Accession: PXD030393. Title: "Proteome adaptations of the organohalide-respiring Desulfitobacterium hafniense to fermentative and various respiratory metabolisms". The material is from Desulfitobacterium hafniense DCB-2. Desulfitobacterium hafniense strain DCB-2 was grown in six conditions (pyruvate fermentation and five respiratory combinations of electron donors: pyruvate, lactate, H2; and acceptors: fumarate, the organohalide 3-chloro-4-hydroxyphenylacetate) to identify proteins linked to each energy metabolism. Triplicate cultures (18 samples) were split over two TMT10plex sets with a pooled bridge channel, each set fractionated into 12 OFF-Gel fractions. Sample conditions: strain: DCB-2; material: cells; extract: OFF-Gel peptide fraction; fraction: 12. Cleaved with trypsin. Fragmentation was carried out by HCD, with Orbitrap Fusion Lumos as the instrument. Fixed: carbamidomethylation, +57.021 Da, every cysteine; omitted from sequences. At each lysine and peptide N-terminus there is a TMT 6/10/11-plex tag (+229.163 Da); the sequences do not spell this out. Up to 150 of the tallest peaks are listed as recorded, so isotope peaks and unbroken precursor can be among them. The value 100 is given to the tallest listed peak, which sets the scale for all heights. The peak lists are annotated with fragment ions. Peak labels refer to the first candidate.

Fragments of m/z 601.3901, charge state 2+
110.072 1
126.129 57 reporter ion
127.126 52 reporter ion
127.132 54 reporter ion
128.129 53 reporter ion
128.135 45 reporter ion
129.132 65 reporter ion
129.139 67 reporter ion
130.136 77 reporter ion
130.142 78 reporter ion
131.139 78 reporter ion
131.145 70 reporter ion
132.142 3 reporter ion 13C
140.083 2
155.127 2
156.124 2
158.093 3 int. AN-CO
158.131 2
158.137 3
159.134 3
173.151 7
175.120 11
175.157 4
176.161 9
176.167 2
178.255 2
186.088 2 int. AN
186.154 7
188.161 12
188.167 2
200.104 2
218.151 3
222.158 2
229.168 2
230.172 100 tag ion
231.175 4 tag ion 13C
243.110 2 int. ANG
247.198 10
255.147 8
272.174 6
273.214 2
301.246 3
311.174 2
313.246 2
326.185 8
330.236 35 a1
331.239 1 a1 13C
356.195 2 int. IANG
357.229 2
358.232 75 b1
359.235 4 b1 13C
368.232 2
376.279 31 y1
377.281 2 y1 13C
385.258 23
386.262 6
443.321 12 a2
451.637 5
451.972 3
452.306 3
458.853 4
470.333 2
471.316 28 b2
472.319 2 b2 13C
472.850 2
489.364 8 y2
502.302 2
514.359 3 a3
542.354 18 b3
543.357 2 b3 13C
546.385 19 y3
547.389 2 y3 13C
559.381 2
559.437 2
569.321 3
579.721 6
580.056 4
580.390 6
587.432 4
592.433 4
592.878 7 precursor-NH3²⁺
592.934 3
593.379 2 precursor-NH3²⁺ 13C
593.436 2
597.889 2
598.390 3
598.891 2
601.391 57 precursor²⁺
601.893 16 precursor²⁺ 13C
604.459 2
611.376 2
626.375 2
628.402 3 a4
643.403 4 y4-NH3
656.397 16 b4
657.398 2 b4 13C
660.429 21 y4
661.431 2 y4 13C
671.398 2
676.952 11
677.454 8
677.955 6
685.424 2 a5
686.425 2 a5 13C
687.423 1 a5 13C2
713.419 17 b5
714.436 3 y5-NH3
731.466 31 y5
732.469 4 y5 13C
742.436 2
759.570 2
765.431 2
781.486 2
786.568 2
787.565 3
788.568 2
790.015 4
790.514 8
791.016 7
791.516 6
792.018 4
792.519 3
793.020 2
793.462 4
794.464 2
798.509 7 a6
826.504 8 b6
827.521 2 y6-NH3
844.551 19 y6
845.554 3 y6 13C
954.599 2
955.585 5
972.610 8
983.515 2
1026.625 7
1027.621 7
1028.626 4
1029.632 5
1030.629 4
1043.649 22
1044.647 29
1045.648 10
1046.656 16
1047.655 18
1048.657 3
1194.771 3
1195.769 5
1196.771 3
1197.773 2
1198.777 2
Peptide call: QIANGLK (99%)
Mods: only the fixed ones
Elemental formula: C48[13C]8H98N12[15N]2O14
Intensity explained: 74%
Bonds covered: 6 of 6
Protein match: Acriflavin resistance protein (Dhaf_4520, B8FWM3)
Taxon: Desulfitobacterium hafniense
Residues the ladder does not order: none